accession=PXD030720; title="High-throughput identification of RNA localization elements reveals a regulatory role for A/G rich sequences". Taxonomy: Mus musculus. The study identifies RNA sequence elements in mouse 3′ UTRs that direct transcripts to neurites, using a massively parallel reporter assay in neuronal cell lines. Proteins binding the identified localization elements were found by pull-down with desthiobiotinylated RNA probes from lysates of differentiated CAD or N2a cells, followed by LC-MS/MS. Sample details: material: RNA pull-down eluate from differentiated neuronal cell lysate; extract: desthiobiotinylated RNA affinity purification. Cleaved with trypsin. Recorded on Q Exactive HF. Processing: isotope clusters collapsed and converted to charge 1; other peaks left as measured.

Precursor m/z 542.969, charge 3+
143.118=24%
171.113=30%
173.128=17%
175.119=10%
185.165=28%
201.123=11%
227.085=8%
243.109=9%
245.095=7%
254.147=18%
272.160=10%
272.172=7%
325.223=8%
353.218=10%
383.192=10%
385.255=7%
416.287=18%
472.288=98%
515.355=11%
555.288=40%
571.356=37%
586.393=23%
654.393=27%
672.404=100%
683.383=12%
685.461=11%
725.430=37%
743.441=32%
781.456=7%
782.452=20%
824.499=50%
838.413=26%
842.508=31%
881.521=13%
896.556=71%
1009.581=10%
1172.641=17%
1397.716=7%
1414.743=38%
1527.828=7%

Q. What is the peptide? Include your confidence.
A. VINQYQVVKPPADR
How sure: confident, 99%
Close rivals: none

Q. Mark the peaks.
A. 175.119 y(1), 185.165 a(2), 325.223 int VKP, 555.288 y(5), 683.383 y(6), 782.452 y(7), 881.521 y(8), 1009.581 y(9), 1172.641 y(10), 1397.716 y(12)-NH3, 1414.743 y(12), 1527.828 y(13)

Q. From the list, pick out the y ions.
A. y1, y5, y6, y7, y8, y9, y10, y12 and y13.

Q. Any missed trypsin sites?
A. Zero missed sites.

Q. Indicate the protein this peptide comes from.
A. Ubiquitin carboxyl-terminal hydrolase 10 (Usp10, P52479), residues 766 to 779.

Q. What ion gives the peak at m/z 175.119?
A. The peak at m/z 175.119 is assigned to y(1), which represents the last residue (R), charge 1+.